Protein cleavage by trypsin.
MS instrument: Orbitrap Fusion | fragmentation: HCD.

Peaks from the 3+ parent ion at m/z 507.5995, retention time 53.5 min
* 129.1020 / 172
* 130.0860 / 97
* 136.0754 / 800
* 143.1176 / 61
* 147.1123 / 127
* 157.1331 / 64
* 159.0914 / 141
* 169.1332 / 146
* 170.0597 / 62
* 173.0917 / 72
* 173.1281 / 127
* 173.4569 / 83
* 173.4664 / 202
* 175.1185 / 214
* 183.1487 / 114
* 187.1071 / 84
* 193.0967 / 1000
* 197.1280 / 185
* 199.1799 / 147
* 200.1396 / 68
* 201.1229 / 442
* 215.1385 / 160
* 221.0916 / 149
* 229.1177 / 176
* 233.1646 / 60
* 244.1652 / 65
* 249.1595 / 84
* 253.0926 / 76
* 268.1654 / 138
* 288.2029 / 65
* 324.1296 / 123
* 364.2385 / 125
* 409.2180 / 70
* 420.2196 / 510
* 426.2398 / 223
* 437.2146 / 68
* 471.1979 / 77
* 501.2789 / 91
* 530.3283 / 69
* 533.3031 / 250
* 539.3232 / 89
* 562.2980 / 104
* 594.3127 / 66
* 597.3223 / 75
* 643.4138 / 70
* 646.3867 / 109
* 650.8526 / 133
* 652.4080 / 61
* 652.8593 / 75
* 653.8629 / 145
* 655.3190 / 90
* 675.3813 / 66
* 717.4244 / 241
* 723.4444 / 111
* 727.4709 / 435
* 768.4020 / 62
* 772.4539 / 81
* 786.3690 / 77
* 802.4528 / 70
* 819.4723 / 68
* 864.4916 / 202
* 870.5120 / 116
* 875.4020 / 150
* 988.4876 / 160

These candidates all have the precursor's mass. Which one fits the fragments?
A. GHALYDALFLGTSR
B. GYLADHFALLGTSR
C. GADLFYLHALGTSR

Answer: B
Compare the matched b and y ions: 5 for A, 12 for B and 4 for C.

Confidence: high
Identified fragments:
| m/z | ion |
|---|---|
| 193.0967 | a2 |
| 136.0754 | imm(Y) |
| 420.2196 | y4 |
| 533.3031 | y5 |
| 717.4244 | y7 |
| 175.1185 | y1 |
| 864.4916 | y8 |
| 988.4876 | b9 |
| 875.4020 | b8 |
| 221.0916 | b2 |
| 650.8526 | y12^2+ |
| 324.1296 | internal ADH |
| 646.3867 | y6 |
| 501.2789 | y9^2+ |
| 471.1979 | internal ADHF |
| 253.0926 | internal DH |
| 437.2146 | internal LADH |
| 594.3127 | y11^2+ |